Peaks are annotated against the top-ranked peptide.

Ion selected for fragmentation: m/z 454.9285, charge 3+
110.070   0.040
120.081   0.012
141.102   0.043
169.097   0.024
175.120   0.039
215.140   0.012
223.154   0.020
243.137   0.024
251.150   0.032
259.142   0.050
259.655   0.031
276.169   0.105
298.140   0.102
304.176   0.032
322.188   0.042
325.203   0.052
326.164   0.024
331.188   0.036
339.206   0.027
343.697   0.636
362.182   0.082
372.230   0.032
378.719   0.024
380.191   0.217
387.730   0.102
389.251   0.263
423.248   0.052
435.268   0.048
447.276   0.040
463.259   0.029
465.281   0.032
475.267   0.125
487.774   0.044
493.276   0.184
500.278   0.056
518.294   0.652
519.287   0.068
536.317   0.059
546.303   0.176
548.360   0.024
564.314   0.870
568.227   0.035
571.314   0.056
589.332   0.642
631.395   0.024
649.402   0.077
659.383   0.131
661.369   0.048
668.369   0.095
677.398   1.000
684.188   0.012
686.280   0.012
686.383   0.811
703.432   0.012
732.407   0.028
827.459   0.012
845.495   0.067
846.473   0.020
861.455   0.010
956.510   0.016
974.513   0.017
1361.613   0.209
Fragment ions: y1 +R 175.120, y2 +T 276.169, y3 +I 389.251, y4 +E 518.294, y4++ 259.655, y5 +A 589.332, y6 +P 686.383, y6++ 343.697, b2 +EL 243.137, b3 +H 380.191, b4 +L 493.276, b5 +A 564.314, b6 +I 677.398, b6++ 339.206, b7++ +P 387.730, b8 +A 845.495, b8++ 423.248, b9++ +E 487.774, y2-NH3 259.142, y3-NH3 372.230, y4-H2O 500.278, y5-H2O 571.314, y6-H2O 668.369, b3-H2O 362.182, b4-H2O 475.267, b5-H2O 546.303, b6-H2O 659.383, b7-H2O++ 378.719, b9-H2O 956.510, a2 215.140, a4 465.281, a5 536.317, a6 649.402, int(PA-CO) 141.102, int(PA) 169.097, int(LH-CO) 223.154, int(LH) 251.150, int(PAE) 298.140, int(HLA) 322.188, imm(H) 110.070
Best hit: ELHLAIPAEITR [99%]
Mods: none
Formula: C61H103N17O18
Theoretical neutral mass: 1361.7667 Da
Intensity explained: 90%
Order not shown by the fragments: E1-L2

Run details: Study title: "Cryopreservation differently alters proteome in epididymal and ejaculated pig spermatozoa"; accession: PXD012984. The sample analysed here came from Sus scrofa domesticus. Sample details: material: spermatozoa. Digestion of the proteins employed trypsin. Analysis was carried out on TripleTOF 5600.